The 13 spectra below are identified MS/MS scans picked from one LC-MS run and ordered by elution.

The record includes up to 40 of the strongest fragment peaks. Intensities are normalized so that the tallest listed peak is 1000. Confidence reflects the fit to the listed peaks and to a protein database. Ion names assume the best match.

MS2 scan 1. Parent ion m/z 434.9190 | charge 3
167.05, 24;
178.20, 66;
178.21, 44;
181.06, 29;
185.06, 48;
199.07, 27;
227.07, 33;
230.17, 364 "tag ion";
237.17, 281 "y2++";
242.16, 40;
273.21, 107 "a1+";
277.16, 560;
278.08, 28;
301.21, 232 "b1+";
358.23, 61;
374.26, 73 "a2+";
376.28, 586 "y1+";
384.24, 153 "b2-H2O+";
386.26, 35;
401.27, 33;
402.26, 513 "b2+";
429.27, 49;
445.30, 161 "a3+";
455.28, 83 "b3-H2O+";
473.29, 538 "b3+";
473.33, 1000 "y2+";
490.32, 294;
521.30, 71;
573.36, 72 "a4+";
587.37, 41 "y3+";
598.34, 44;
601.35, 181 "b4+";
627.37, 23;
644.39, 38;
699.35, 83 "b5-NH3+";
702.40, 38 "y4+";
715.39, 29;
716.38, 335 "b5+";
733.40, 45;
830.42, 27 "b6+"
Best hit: (+229.16)-ATAQDNPK(+229.16)
Match confidence: 99%
Next best: n/a
Mods: a TMT 6/10/11-plex tag on the N-terminus and a TMT 6/10/11-plex tag on K8
Precursor error: +0.5 ppm
Matched intensity: 75%

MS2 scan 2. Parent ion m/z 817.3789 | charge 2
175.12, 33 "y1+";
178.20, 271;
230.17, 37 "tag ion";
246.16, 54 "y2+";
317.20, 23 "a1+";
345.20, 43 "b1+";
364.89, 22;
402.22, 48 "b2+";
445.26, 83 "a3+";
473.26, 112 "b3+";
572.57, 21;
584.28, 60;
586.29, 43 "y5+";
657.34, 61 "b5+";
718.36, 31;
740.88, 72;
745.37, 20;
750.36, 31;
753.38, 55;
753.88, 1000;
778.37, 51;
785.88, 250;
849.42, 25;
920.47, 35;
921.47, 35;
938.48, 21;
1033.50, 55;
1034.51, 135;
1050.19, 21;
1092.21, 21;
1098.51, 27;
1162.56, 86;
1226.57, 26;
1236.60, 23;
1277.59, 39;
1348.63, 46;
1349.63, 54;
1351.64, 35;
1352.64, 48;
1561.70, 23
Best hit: (+229.16)-DGAPSPM(+15.99)M(+15.99)PNEAR
Match confidence: 99%
Next best: n/a
Mods: a TMT 6/10/11-plex tag on the N-terminus, oxidation on M7 and oxidation on M8
Precursor error: -0.4 ppm
Matched intensity: 17%

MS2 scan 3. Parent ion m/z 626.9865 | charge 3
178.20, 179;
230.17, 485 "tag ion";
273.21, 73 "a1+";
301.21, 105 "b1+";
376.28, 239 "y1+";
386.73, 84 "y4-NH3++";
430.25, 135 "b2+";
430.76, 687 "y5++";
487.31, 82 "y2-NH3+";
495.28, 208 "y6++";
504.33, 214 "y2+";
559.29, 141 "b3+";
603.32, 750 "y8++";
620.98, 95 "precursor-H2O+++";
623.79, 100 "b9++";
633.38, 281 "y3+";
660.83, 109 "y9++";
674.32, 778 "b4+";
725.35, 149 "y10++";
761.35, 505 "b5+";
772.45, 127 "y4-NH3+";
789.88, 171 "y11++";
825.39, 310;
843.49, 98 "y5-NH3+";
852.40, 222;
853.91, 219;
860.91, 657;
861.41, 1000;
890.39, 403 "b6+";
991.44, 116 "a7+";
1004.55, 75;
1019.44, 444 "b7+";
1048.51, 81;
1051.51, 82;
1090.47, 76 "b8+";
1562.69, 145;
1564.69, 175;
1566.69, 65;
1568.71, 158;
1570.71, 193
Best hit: (+229.16)-AEEDSEEAREQK(+229.16)
Match confidence: 99%
Next best: n/a
Mods: a TMT 6/10/11-plex tag on the N-terminus and a TMT 6/10/11-plex tag on K12
Precursor error: +0.2 ppm
Matched intensity: 65%

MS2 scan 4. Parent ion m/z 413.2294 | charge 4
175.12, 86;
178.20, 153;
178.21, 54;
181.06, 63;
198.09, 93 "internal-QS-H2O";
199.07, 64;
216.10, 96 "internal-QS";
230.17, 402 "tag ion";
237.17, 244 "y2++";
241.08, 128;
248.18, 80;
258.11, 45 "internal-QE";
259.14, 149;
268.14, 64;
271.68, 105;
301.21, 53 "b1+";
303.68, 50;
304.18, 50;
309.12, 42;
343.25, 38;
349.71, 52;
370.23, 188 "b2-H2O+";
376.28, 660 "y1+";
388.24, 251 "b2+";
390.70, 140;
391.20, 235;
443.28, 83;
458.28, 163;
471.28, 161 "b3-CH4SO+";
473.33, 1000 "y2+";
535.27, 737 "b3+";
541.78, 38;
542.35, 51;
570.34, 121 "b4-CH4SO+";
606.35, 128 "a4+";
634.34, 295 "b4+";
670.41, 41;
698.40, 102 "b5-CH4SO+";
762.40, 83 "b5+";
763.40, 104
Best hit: (+229.16)-ASM(+15.99)VQSQEAPK(+229.16)
Match confidence: 99%
Next best: n/a
Mods: a TMT 6/10/11-plex tag on the N-terminus, oxidation on M3 and a TMT 6/10/11-plex tag on K11
Precursor error: +1.5 ppm
Matched intensity: 70%

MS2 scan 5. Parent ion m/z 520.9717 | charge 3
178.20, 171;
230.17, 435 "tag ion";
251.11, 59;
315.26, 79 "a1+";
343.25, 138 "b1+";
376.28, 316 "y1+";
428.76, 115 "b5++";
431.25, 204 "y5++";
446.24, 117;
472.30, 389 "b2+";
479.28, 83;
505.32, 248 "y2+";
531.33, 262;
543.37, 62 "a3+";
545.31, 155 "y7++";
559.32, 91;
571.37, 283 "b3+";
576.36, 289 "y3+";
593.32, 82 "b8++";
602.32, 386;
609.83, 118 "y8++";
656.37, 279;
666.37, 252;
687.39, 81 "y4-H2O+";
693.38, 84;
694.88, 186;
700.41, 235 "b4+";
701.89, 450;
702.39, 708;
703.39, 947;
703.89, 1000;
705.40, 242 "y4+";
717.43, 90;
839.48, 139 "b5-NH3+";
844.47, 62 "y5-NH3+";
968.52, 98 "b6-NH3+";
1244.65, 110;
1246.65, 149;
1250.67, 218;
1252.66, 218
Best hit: (+229.16)-LEVEREAEK(+229.16)
Match confidence: 99%
Next best: n/a
Mods: a TMT 6/10/11-plex tag on the N-terminus and a TMT 6/10/11-plex tag on K9
Precursor error: +0.5 ppm
Matched intensity: 39%

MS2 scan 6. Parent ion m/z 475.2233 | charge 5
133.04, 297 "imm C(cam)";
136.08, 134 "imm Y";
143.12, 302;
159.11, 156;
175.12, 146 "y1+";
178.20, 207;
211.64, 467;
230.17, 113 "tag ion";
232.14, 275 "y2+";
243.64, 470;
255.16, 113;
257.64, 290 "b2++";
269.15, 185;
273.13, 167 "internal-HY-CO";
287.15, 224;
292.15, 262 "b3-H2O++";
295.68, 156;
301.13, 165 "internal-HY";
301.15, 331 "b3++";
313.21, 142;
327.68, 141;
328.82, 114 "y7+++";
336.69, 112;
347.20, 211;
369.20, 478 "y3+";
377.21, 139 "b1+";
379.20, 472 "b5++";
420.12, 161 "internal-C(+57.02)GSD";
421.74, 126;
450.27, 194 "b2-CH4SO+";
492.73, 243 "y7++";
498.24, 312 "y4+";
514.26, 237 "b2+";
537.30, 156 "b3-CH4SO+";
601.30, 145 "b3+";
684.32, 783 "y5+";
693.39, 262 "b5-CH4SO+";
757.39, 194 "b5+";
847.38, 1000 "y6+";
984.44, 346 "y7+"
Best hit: (+229.16)-M(+15.99)HSVGIC(+57.02)GSDVHYWEHGR
Match confidence: 99%
Next best: n/a
Mods: a TMT 6/10/11-plex tag on the N-terminus, oxidation on M1 and carbamidomethylation on C7
Precursor error: +0.5 ppm
Matched intensity: 71%

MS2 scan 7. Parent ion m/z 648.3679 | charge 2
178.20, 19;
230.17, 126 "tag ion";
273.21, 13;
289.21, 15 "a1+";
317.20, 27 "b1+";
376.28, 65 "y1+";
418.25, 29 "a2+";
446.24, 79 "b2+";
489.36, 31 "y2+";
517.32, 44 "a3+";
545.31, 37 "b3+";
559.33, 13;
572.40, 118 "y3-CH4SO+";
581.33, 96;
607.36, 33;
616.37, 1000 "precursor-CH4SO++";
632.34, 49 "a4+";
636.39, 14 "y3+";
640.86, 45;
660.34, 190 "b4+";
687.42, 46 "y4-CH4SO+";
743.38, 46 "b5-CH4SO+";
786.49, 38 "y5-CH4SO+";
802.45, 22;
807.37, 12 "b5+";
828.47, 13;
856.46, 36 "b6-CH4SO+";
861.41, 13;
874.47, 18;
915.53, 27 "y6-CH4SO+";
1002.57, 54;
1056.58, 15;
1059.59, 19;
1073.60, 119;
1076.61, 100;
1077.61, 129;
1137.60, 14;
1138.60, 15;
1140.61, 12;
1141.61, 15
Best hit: (+229.16)-SEVDM(+15.99)LK(+229.16)
Match confidence: 99%
Next best: n/a
Mods: a TMT 6/10/11-plex tag on the N-terminus, oxidation on M5 and a TMT 6/10/11-plex tag on K7
Precursor error: +0.3 ppm
Matched intensity: 72%

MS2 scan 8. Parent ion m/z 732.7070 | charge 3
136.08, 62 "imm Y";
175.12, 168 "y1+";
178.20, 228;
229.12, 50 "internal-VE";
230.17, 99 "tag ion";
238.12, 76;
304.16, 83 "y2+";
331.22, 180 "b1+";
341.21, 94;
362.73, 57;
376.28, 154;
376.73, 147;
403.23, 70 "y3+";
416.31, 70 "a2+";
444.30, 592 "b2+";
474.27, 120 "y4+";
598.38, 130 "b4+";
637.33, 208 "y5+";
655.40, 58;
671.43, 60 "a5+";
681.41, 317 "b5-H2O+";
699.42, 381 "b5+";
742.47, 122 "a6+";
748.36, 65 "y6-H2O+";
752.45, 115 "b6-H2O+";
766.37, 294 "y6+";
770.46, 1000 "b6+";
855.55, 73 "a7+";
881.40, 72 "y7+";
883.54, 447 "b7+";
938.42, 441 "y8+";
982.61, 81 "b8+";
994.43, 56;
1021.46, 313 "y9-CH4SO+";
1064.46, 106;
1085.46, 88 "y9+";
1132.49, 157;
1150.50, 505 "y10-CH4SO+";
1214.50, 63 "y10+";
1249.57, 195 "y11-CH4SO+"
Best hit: (+229.16)-TIPGTALVEM(+15.99)GDEYAVER
Match confidence: 99%
Next best: n/a
Mods: a TMT 6/10/11-plex tag on the N-terminus and oxidation on M10
Precursor error: +0.4 ppm
Matched intensity: 85%

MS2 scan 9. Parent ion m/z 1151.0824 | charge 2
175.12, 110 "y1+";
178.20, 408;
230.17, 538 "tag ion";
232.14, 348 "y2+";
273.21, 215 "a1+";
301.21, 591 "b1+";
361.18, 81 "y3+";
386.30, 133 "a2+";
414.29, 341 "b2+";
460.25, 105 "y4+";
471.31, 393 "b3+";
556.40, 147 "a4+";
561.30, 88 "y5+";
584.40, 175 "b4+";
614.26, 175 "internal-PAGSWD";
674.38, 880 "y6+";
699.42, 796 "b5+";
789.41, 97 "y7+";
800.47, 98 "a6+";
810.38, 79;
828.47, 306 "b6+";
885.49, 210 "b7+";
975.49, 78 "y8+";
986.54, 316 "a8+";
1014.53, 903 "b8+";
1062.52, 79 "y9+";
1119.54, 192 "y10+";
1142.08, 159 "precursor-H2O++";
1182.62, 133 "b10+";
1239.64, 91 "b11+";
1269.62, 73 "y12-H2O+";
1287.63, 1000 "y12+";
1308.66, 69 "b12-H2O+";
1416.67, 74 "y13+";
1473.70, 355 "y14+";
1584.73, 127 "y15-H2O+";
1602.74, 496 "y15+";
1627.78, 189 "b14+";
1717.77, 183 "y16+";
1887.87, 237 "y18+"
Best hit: (+229.16)-ALGLDEGEPAGSWDLTVEGR
Match confidence: 99%
Next best: n/a
Mods: a TMT 6/10/11-plex tag on the N-terminus
Precursor error: +0.7 ppm
Matched intensity: 96%

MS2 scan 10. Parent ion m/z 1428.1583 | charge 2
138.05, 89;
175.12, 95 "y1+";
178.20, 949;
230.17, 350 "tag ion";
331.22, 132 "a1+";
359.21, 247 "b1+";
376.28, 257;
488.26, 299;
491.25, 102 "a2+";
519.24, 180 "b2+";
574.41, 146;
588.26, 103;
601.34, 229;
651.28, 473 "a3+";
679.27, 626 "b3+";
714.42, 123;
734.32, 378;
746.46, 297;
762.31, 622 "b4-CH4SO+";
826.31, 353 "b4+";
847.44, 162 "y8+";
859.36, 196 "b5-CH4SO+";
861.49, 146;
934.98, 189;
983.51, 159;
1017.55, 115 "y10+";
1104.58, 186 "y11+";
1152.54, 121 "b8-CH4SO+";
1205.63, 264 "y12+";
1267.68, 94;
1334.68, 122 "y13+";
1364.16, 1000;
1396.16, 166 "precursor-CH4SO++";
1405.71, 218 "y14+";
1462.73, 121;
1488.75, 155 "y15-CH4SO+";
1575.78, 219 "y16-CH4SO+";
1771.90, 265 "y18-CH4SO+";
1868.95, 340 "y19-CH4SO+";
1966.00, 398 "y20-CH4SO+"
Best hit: (+229.16)-EC(+57.02)C(+57.02)M(+15.99)PPPVSM(+15.99)AETSAVC(+57.02)AAASVLR
Match confidence: 90%
Next best: n/a
Mods: a TMT 6/10/11-plex tag on the N-terminus, carbamidomethylation on C2, carbamidomethylation on C3, oxidation on M4, oxidation on M10 and carbamidomethylation on C17
Precursor error: +0.9 ppm
Matched intensity: 57%

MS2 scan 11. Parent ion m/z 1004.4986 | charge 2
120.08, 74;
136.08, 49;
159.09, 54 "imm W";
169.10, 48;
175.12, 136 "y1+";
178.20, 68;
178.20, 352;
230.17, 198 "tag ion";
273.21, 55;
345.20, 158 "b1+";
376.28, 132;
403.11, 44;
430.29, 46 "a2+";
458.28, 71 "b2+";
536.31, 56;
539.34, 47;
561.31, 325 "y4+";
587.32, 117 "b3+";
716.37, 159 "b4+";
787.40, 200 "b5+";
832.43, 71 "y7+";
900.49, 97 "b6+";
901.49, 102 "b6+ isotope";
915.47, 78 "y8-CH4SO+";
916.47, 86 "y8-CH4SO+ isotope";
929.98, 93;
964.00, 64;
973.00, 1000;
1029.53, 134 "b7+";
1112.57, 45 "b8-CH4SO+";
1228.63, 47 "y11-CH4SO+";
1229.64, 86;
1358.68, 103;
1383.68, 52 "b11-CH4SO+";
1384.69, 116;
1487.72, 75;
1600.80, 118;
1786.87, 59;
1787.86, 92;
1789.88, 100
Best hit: (+229.16)-DLEEALEM(+15.99)GVDWSLR
Match confidence: 99%
Next best: n/a
Mods: a TMT 6/10/11-plex tag on the N-terminus and oxidation on M8
Precursor error: +0.2 ppm
Matched intensity: 43%

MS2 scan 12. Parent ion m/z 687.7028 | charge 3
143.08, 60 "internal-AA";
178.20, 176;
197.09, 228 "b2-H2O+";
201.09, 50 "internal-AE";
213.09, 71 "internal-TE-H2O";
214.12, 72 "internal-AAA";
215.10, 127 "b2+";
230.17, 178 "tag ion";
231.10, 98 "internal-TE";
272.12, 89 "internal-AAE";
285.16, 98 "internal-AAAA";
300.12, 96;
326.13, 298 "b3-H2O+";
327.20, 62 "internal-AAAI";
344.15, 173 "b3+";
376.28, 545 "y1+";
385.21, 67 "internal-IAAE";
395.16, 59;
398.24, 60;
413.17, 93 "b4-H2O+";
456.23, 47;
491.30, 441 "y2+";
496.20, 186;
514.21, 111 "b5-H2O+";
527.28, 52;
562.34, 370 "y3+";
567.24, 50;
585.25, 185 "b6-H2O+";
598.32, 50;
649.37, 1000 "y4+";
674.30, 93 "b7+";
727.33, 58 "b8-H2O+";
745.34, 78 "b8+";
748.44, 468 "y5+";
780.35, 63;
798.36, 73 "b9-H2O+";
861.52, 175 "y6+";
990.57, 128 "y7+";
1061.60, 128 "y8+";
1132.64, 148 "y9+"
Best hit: (+42.01)-ATESTAAAAIAAELVSADK(+229.16)
Match confidence: 99%
Next best: n/a
Mods: acetylation on the N-terminus and a TMT 6/10/11-plex tag on K19
Precursor error: +1.2 ppm
Matched intensity: 87%

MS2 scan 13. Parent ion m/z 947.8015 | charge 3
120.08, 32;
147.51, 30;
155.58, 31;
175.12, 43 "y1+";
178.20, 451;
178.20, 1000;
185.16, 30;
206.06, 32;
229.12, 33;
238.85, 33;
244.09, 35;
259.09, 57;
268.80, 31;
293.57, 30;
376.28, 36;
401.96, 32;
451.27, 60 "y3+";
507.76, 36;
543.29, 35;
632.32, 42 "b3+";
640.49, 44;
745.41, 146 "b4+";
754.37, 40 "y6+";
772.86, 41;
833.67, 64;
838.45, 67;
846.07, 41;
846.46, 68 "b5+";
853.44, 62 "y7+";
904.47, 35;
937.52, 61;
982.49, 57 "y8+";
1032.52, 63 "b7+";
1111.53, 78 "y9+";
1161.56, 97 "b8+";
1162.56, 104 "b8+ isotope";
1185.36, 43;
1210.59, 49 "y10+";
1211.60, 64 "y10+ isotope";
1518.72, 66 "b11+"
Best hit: (+229.16)-ESWLTGEEIEDIVEEVTSDYIR
Match confidence: 99%
Next best: n/a
Mods: a TMT 6/10/11-plex tag on the N-terminus
Precursor error: +0.7 ppm
Matched intensity: 31%

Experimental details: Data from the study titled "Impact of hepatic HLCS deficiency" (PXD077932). Source organism: Mus musculus. Experimental condition: run type: fraction series; material: liver; genotype: Hlcs floxed; time: 24 h fasted; tmt mix: eGFP-injected control and iCre-injected Hlcs liver knockout; fraction: 17. Digestion was done with trypsin. For these measurements the instrument was Orbitrap Fusion Lumos and fragmentation was done by HCD.